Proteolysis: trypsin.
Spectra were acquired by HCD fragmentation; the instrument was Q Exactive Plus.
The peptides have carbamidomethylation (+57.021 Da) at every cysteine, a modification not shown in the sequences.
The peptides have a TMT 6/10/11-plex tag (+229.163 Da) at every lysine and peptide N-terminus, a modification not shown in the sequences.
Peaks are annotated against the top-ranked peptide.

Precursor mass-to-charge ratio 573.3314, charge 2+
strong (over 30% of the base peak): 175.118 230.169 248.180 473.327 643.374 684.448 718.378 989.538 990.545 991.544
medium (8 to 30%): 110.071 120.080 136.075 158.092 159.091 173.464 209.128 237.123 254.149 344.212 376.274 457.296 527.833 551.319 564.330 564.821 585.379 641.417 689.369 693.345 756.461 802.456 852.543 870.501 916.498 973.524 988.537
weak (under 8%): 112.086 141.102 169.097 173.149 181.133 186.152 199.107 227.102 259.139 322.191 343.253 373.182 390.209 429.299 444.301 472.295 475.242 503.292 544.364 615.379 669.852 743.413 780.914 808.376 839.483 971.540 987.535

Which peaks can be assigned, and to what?
175.118 is y1, 390.209 is y3, 503.292 is y4, 689.369 is y5, 802.456 is y6, 344.212 is b1, 457.296 is b2, 643.374 is b3, 756.461 is b4, 870.501 is b5, 971.540 is b6, 158.092 is y1-NH3, 259.139 is y2-NH3, 373.182 is y3-NH3, 429.299 is a2, 615.379 is a3, 564.330 is precursor-H2O++, 564.821 is precursor-NH3++, 112.086 is R-NH3 immonium, 159.091 is W immonium, 230.169 is tag ion

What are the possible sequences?
NIWLNTR (near certain, 99%)